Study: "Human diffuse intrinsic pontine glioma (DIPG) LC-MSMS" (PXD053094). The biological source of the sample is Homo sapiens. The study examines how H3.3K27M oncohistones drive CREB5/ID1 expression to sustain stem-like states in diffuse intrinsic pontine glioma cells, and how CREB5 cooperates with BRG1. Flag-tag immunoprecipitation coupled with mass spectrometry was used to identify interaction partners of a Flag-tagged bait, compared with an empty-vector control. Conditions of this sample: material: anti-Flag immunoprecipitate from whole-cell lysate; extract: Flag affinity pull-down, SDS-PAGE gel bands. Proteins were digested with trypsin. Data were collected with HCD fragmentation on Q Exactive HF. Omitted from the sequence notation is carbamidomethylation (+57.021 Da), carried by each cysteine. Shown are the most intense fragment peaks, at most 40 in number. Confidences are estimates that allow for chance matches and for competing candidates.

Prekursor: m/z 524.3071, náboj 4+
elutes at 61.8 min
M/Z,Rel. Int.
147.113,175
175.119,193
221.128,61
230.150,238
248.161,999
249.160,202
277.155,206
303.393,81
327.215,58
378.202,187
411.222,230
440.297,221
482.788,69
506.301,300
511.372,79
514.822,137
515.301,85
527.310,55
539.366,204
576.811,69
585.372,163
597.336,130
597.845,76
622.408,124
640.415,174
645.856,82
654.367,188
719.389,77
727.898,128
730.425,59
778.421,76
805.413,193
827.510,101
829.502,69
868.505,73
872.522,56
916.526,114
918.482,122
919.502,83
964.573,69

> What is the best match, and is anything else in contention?
RVALVTFNSAAHNKPSLIR
Match confidence: 99%

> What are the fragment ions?
440.297 is b4, 539.366 is b5, 175.119 is y1, 654.367 is y12^2, 640.415 is b6, 585.372 is y5, 597.336 is y11^2, 727.898 is y13^2, 622.408 is b6-H2O, 827.510 is y7, 645.856 is y12-NH3^2, 511.372 is a5, 719.389 is y13-NH3^2, 778.421 is y14^2, 482.788 is y8^2, 964.573 is y8, 327.215 is b3

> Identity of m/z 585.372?
The signal at m/z 585.372 is annotated y5: the last 5 residues (PSLIR), charge 1+.